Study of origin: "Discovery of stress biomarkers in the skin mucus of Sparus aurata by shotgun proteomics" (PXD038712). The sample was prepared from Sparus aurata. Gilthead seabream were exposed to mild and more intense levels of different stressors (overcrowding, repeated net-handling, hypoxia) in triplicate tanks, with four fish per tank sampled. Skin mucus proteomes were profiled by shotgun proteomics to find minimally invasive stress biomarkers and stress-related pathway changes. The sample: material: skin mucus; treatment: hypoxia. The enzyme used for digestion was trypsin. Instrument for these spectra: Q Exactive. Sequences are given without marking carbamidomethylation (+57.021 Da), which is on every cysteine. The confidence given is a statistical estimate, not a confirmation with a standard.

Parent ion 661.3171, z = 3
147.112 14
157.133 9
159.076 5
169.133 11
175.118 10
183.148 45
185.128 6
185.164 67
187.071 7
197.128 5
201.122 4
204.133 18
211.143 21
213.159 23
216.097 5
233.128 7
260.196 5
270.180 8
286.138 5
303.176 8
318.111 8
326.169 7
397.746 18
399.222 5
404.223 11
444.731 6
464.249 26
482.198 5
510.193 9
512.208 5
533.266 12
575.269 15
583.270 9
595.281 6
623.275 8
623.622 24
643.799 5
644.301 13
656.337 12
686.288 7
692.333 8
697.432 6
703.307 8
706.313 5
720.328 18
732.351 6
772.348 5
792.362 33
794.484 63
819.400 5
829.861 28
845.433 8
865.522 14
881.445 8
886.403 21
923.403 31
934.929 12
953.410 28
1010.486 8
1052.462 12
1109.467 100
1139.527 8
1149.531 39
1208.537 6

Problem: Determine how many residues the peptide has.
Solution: 18 residues.

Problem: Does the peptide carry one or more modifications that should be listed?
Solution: No, there is none to report.

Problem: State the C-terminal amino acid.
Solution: Lysine, written K.

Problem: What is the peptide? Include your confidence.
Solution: LPIDEQHPVGGCTNPYGK, 99%

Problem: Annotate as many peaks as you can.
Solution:
y1: 147.112
a2: 183.148
y2: 204.133
b2: 211.143
int(PID): 326.169
y4: 464.249
int(DEQH): 510.193
y11^2+: 575.269
int(PIDEQ): 583.270
y17^3+: 623.622
y12^2+: 643.799
int(PIDEQH): 720.328
y14^2+: 772.348
y15^2+: 829.861
y16^2+: 886.403
y17^2+: 934.929
y9: 953.410
y11: 1149.531